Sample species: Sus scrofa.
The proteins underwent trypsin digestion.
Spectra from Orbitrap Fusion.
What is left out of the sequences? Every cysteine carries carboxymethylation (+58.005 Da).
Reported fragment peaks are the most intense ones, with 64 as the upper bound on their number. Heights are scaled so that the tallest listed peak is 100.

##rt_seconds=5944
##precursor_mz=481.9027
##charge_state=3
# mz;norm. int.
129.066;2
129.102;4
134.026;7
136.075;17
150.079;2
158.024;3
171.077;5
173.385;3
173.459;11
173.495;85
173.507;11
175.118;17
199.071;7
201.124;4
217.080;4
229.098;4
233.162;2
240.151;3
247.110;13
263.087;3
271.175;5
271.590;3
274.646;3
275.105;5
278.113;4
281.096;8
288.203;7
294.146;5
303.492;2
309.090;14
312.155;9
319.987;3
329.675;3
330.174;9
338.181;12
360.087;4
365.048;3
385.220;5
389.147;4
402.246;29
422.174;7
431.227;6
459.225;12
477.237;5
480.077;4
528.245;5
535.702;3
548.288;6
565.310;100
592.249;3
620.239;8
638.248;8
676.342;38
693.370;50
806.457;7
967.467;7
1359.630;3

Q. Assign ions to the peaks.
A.
- 565.310: y4
- 693.370: y5
- 676.342: y5-NH3
- 402.246: y3
- 175.118: y1
- 136.075: Imm-Y
- 309.090: internal FC
- 247.110: internal CI-CO
- 459.225: b4-H2O
- 312.155: b3-H2O
- 281.096: internal FC-CO
- 620.239: b5-H2O
- 638.248: b5
- 806.457: y6
- 288.203: y2
- 967.467: y7
- 199.071: b2-H2O
- 422.174: internal IFC
- 548.288: y4-NH3
- 477.237: b4
- 385.220: y3-NH3
- 275.105: internal CI
- 271.175: y2-NH3
- 278.113: internal YN
- 217.080: b2
- 201.124: internal SI
- 274.646: y4-NH3(2+)

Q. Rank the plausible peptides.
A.
* ESIFCIQYNIR: 99%

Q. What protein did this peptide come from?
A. Myosin-2 (MYH2, Q9TV63), residues 813 to 823 (shared; other genes: 7).

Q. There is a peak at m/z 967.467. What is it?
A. Peak at m/z 967.467, assigned y7: the last 7 residues (CIQYNIR), charge 1+.

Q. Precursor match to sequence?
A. The computed m/z is 481.9027; the error is therefore -0.1 ppm.

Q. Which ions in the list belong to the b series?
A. b2, b4 and b5.